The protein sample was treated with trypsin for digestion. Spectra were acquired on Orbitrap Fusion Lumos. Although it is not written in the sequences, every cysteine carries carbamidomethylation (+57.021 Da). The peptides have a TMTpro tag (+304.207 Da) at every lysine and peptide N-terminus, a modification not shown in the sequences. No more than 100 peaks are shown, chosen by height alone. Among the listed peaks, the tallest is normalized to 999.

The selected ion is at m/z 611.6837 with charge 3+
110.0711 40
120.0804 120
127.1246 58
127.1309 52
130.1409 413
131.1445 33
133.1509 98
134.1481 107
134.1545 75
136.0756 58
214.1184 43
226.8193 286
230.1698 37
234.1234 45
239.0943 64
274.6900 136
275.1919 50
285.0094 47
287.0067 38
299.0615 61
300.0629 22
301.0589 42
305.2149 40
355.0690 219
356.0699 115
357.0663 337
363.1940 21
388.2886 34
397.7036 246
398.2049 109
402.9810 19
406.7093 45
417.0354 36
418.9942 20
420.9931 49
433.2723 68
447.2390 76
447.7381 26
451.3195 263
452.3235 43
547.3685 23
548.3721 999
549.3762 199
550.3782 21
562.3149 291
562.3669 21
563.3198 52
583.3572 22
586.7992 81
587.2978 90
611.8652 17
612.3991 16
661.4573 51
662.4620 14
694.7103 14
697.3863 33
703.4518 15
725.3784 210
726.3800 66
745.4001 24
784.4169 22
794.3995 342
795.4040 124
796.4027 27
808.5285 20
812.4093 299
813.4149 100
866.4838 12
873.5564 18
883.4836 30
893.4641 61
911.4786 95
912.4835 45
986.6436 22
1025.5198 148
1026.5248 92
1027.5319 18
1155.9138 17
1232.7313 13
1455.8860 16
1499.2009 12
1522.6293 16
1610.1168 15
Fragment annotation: 120.0804 = Imm-F; 127.1246 = reporter ion; 127.1309 = reporter ion; 130.1409 = reporter ion; 131.1445 = reporter ion; 133.1509 = reporter ion; 134.1481 = reporter ion; 134.1545 = reporter ion; 136.0756 = Imm-Y; 214.1184 = int(VN); 274.6900 = y_2++; 275.1919 = y_2++ iso1; 305.2149 = intact tag; 433.2723 = b_2; 451.3195 = y_1; 452.3235 = y_1 iso1; 548.3721 = y_2; 549.3762 = y_2 iso1; 550.3782 = y_2 iso2; 562.3149 = b_3; 563.3198 = b_3 iso1; 661.4573 = y_3; 662.4620 = y_3 iso1; 697.3863 = a_4; 725.3784 = b_4; 726.3800 = b_4 iso1; 784.4169 = a_5; 794.3995 = b_5-H2O; 795.4040 = b_5-H2O iso1; 796.4027 = b_5-H2O iso2; 808.5285 = y_4; 812.4093 = b_5; 813.4149 = b_5 iso1; 883.4836 = a_6; 893.4641 = b_6-H2O; 911.4786 = b_6; 912.4835 = b_6 iso1; 1025.5198 = b_7; 1026.5248 = b_7 iso1; 1027.5319 = b_7 iso2
Hits:
#1 GAEYSVNFLPK, very high, 99%
Molecular formula: C73[13C]14H135N15[15N]4O23 | Intensity explained: 67% | Backbone bonds with an ion: 9 of 10 | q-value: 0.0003 | Observed mass: 1832.029 Da